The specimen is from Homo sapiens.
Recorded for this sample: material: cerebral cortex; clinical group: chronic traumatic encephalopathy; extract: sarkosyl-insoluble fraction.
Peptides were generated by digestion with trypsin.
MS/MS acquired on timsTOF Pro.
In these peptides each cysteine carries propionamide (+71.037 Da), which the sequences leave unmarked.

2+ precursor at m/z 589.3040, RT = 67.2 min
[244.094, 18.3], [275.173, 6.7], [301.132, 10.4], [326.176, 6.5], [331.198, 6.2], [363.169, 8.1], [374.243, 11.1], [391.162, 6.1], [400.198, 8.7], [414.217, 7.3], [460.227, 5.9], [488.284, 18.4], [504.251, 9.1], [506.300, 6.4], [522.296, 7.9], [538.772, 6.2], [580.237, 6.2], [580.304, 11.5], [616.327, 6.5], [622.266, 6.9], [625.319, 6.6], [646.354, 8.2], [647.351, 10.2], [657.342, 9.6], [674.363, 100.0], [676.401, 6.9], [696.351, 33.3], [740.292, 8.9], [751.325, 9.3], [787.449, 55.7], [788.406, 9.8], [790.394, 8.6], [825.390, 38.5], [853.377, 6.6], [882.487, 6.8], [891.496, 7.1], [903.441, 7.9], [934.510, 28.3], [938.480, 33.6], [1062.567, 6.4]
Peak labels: y2 at 275.173 | y3 at 374.243 | y4 at 488.284 | y5 at 674.363 | y6 at 787.449 | y7 at 934.510 | y9 at 1062.567 | b3 at 244.094 | b4 at 391.162 | b5 at 504.251 | b8 at 903.441 | y5-NH3 at 657.342 | a4 at 363.169 | precursor-H2O++ at 580.304 | WN internal at 301.132 | WNV internal at 400.198 | IWN internal at 414.217
Putative peptide: N(+0.98)GAFIWNVQK
How sure: 98%
Modifications: deamidation on N1
Chemical formula: C55H80N14O15
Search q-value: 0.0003
Source protein: WD repeat-containing protein 17 (WDR17, Q8IZU2)
Residues: 459-468
Stretches of unproven order: G2-A3, Q9-K10